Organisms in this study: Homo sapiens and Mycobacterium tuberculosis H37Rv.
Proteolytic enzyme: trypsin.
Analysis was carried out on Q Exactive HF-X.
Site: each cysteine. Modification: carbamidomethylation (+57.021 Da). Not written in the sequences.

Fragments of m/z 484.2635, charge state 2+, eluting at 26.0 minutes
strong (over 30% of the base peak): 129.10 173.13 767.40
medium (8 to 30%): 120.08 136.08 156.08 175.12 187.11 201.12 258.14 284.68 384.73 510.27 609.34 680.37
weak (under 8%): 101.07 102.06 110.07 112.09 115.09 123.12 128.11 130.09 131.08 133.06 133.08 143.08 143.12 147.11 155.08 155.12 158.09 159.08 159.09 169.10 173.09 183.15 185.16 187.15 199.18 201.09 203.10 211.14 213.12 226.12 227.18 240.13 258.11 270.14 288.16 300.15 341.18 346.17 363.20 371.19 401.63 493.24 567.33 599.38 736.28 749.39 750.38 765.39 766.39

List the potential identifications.
TVSAVFTSR
Probability: 99%
Other candidates: -

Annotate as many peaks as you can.
173.13 = a(2); 767.40 = y(7); 201.12 = b(2); 187.11 = int(VS); 510.27 = y(4); 609.34 = y(5); 120.08 = imm(F); 258.14 = int(VSA); 175.12 = y(1); 680.37 = y(6); 240.13 = int(VSA-H2O); 270.14 = b(3)-H2O; 159.08 = int(SA); 363.20 = y(3); 341.18 = b(4)-H2O; 131.08 = int(SA-CO); 346.17 = y(3)-NH3; 112.09 = imm(R-NH3); 169.10 = int(VS-H2O); 749.39 = y(7)-H2O; 288.16 = b(3); 493.24 = y(4)-NH3; 750.38 = y(7)-NH3; 158.09 = y(1)-NH3

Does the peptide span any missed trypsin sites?
None were missed.

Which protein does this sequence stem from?
Putative cytochrome P450 140 (cyp140, P9WPL9, Mycobacterium tuberculosis), residues 125 to 133.